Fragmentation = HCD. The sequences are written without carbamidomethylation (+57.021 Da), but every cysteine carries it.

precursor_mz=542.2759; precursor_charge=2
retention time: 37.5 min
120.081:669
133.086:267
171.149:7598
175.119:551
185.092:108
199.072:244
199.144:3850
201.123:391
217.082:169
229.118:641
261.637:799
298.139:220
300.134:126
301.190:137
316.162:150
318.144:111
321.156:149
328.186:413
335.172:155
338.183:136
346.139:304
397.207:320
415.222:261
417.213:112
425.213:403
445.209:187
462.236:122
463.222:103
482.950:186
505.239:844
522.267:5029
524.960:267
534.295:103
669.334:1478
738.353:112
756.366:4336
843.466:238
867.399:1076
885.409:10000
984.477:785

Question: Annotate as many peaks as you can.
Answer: 120.081 (imm(F)) | 171.149 (a2) | 175.119 (y1) | 185.092 (internal-PS) | 199.072 (internal-ES-H2O) | 199.144 (b2) | 201.123 (internal-VE-CO) | 217.082 (internal-ES) | 229.118 (internal-VE) | 261.637 (y4^2+) | 321.156 (y2-NH3) | 328.186 (b3) | 335.172 (y5^2+) | 338.183 (y2) | 397.207 (b4-H2O) | 415.222 (b4) | 425.213 (y3) | 463.222 (internal-VESF) | 505.239 (y4-NH3) | 522.267 (y4) | 669.334 (y5) | 738.353 (y6-H2O) | 756.366 (y6) | 867.399 (y7-H2O) | 885.409 (y7) | 984.477 (y8)

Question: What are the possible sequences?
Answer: VVESFPSYR
Confidence: 99%

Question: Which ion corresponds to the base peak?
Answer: m/z 885.409 corresponds to y7, i.e. the last 7 residues (ESFPSYR), charge 1+.